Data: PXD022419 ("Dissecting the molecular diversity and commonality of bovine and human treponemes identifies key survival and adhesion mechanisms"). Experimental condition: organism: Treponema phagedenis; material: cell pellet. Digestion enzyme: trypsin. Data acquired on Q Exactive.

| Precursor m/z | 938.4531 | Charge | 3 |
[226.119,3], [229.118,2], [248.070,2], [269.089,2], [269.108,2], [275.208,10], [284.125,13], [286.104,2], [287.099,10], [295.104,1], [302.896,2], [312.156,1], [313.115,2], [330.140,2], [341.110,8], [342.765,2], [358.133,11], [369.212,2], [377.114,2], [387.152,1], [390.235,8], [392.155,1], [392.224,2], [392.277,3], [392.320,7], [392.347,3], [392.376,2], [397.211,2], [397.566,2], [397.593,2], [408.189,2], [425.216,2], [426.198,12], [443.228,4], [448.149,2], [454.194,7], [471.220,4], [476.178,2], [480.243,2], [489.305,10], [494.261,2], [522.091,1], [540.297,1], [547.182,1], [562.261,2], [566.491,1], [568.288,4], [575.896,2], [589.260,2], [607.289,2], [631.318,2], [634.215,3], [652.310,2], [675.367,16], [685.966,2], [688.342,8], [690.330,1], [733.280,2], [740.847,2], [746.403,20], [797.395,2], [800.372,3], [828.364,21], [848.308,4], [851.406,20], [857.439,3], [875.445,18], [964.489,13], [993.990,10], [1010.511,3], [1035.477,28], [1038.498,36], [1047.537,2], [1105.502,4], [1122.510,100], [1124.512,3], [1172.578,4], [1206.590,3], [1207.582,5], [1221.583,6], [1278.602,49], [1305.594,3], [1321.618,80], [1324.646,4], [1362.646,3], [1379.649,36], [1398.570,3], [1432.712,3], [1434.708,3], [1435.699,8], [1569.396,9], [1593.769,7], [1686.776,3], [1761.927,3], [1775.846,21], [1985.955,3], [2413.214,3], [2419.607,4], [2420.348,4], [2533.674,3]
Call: N[+0.9840]GNALYGHPLPADITGVSC[+57.0215]EAGEVDKK
Est. probability: 85%
Not ruled out: NGN[+0.9840]ALYGHPLPADITGVSC[+57.0215]EAGEVDKK (10%)
Too few site-determining ions to place the modification firmly.
Modifications: deamidation on N1 and carbamidomethylation on C19
Elemental formula: C120H189N33O43S
Calculated monoisotopic mass: 2812.3338 Da
Explained intensity: 71%
Protein match: Knotted carbamoyltransferase YgeW (ygeW, A0A0B7GWW4)
Protein positions: 321-347
Order taken from the database: N1-N3, Y6-H8, P9-L10, P11-A12, G22-E23
Fragment annotation for the first candidate:
  275.208 y2
  390.235 y3
  489.305 y4
  675.367 y6
  746.403 y7
  875.445 y8
  1035.477 y9
  1122.510 y10
  1221.583 y11
  1278.602 y12
  1379.649 y13
  690.330 y13++
  1775.846 y17
  287.099 b3
  358.133 b4
  471.220 b5
  828.364 b8
  1038.498 b10
  1206.590 b12
  1321.618 b13
  1434.708 b14
  857.439 y8-H2O
  269.089 b3-H2O
  341.110 b4-NH3
  454.194 b5-NH3
  652.310 b13-H2O++
  330.140 a4
  443.228 a5
  800.372 a8
  1010.511 a10
  229.118 internal DI
  248.070 internal SC[+57.0215]
  284.125 internal PAD
  377.114 internal SC[+57.0215]E
  387.152 internal EAGE
  397.211 internal LPAD
  448.149 internal SC[+57.0215]EA
  476.178 internal VSC[+57.0215]E
  494.261 internal PLPAD